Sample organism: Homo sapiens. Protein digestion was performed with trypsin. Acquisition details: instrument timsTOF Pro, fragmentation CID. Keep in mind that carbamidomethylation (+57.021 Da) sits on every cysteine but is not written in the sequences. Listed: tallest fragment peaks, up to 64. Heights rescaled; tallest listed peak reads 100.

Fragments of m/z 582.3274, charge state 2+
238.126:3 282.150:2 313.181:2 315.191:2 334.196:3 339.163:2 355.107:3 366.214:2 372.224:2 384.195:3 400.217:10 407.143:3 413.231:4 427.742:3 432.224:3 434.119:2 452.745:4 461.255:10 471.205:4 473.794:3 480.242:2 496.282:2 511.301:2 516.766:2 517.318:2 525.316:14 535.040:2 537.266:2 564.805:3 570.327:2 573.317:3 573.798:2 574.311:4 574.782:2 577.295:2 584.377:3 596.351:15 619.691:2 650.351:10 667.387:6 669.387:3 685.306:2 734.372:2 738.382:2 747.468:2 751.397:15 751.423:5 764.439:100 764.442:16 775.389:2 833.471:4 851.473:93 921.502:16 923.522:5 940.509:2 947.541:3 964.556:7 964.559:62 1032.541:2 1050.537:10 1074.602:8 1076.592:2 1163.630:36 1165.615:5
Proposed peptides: no confident match
Measured neutral mass: 1162.640 Da